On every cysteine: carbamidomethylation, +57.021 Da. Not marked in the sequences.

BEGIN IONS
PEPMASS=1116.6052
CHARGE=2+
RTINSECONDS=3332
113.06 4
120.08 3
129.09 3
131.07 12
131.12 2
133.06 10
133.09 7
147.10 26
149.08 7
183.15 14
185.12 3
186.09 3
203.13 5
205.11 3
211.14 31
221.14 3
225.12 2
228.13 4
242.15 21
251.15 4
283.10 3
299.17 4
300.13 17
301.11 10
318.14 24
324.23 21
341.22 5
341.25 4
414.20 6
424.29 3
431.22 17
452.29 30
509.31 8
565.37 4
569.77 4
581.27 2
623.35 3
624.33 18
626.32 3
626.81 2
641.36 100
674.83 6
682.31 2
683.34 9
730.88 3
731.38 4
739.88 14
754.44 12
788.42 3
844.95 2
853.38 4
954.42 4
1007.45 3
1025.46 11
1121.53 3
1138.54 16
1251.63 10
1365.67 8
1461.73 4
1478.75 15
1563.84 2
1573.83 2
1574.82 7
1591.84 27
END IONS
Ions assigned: 133.06 y1; 318.14 y3; 431.22 y4; 641.36 y6; 754.44 y7; 251.15 b2; 581.27 b5; 682.31 b6; 853.38 b8; 954.42 b9; 1025.46 b10; 1138.54 b11; 569.77 b11++; 1251.63 b12; 626.32 b12++; 1365.67 b13; 683.34 b13++; 1478.75 b14; 739.88 b14++; 1591.84 b15; 844.95 b16++; 300.13 y3-H2O; 301.11 y3-NH3; 414.20 y4-NH3; 624.33 y6-NH3; 1007.45 b10-H2O; 1121.53 b11-NH3; 674.83 b13-NH3++; 1461.73 b14-NH3; 730.88 b14-H2O++; 1573.83 b15-H2O; 1574.82 b15-NH3; 1563.84 a15; 183.15 internal LP-CO; 186.09 internal QG; 211.14 internal LP; 228.13 internal LN; 242.15 internal LQ; 299.17 internal LQG; 324.23 internal LLP; 341.22 internal ILN; 452.29 internal PLLQ; 509.31 internal PLLQG; 731.38 b14-H2O++ M+1
Top hit: IHSENTGNTAILNLLPLLQGN (0.99)
Modified residues: none
Calculated mass: 2231.1910 Da
Precursor error: +2.2 ppm
Matched intensity: 84%
Backbone bonds with an ion: 15 of 20
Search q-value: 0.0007
Cleavage: one end was not made by the enzyme

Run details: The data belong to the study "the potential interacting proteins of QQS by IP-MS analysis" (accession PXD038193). Origin (species): Arabidopsis thaliana. Experimental condition: material: anthers; time: flower stage 12-15; genotype: QQS overexpression (35S:QQS-Flag); extract: anti-FLAG immunoprecipitation. The digest was prepared with trypsin. Spectra from LTQ, fragmentation method HCD.